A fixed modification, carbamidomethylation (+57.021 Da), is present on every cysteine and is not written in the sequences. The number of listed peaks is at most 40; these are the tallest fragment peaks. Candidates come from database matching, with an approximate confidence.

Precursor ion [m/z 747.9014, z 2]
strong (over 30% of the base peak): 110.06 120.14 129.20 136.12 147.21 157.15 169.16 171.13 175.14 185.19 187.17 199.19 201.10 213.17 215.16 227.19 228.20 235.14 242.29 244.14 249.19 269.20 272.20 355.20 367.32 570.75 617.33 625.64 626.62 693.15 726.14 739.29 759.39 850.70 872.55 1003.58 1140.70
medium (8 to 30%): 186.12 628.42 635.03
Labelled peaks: 175.14 = y(1) +R; 272.20 = y(2) +P; 628.42 = y(5) +ENI; 759.39 = y(6) +M; 872.55 = y(7) +I; 1003.58 = y(8) +M; 1140.70 = y(9) +H; 570.75 = y(9)++; 635.03 = y(10)++ +Q; 227.19 = b(2) +IL; 355.20 = b(3) +Q; 157.15 = y(1)-H2O; 367.32 = y(3)-H2O; 199.19 = a(2); 739.29 = prec-H2O++; 110.06 = imm H
Candidates, best first:
#1 ILQHMIMENIPR [secure]
Mods: none
Elemental formula: C65H111N19O17S2
Monoisotopic mass: 1493.7847 Da
Mass error: +2.4 ppm
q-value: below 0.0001
Precursor neutral mass: 1493.788 Da
Order taken from the database: E8-I10

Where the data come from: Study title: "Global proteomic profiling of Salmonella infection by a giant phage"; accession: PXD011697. Organism: Salmonella phage SPN3US. For digestion, trypsin was used. MS instrument: Orbitrap Fusion Lumos. Fragments were measured at unit resolution, so match them within 0.5 m/z.